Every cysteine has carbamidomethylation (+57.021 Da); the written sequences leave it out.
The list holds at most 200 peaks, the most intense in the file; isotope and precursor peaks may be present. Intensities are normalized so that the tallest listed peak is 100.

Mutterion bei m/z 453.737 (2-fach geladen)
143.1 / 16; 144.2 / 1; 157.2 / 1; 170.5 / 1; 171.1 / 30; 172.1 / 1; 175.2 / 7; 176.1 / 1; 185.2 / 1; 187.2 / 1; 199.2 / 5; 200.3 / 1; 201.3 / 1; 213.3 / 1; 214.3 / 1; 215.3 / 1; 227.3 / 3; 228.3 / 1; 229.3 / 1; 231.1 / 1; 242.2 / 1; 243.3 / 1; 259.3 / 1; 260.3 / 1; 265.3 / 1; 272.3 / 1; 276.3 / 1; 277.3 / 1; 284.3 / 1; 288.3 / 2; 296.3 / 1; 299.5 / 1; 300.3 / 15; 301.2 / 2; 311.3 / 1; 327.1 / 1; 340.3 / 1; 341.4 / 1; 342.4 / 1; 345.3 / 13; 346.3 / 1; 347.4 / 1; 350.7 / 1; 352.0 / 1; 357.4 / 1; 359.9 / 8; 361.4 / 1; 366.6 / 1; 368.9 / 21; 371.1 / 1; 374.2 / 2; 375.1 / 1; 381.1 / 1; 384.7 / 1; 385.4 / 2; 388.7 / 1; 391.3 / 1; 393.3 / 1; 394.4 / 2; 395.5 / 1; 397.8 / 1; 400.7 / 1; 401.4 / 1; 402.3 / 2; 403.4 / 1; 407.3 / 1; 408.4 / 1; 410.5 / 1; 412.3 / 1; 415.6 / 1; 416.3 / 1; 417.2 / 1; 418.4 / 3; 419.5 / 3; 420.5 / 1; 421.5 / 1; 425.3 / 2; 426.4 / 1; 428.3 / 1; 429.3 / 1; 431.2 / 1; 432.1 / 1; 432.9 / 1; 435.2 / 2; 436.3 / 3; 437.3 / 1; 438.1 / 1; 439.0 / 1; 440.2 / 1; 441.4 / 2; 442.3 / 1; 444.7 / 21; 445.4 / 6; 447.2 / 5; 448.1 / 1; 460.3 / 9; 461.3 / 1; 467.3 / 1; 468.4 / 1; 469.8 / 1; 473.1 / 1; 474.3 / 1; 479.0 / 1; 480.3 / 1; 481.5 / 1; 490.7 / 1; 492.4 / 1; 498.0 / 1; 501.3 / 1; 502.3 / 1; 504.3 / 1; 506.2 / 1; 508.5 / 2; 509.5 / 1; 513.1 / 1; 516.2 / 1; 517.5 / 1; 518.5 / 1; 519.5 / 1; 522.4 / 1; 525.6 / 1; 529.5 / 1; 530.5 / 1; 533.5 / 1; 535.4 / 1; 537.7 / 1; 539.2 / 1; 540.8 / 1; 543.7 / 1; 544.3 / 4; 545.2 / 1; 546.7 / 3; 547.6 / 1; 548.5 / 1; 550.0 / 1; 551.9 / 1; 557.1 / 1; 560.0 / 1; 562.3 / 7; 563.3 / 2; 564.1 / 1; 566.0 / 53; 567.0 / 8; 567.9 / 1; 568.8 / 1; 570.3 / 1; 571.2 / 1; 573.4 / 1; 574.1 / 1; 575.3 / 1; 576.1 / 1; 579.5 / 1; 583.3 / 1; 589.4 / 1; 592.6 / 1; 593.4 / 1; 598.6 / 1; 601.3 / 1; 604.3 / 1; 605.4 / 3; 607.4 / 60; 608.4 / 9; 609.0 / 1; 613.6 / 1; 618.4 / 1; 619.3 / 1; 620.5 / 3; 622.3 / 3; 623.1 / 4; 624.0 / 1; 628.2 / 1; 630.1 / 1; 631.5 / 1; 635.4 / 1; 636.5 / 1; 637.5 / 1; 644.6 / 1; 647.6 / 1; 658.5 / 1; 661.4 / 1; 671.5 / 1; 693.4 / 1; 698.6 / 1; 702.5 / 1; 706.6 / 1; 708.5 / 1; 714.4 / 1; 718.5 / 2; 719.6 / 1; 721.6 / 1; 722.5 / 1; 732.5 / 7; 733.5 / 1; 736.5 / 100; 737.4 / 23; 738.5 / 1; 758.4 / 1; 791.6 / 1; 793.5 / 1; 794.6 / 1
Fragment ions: 175.2 -> y_1 +R | 288.3 -> y_2 +I | 345.3 -> y_3 +G | 460.3 -> y_4 +D | 607.4 -> y_5 +F | 736.5 -> y_6 +E | 368.9 -> y_6 2+ | 171.1 -> b_2 +GI | 300.3 -> b_3 +E | 447.2 -> b_4 +F | 562.3 -> b_5 +D | 732.5 -> b_7 +GI | 718.5 -> y_6-H2O | 359.9 -> y_6-H2O 2+ | 544.3 -> b_5-H2O | 143.1 -> a_2 | 444.7 -> parent-H2O 2+ | 448.1 -> b_4 isotope | 461.3 -> y_4 isotope | 545.2 -> b_5-H2O isotope | 563.3 -> b_5 isotope | 608.4 -> y_5 isotope | 719.6 -> y_6-H2O isotope | 733.5 -> b_7 isotope | 737.4 -> y_6 isotope
What it could be:
#1 GIEFDGIR [firm, 99%]
Explained intensity: 63%
Bonds covered: 6 of 7
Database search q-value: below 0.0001

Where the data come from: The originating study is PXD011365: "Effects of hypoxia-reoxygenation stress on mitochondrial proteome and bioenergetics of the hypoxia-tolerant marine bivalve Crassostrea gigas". Sample organism: Magallana gigas. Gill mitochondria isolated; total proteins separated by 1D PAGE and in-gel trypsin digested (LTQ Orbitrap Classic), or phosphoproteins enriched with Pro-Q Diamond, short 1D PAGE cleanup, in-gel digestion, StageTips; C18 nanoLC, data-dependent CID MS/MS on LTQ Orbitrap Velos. Conditions of this sample: material: gill mitochondria; extract: phosphoprotein-enriched mitochondrial proteins. Proteolytic enzyme: trypsin. Fragment tolerance: 0.5 m/z.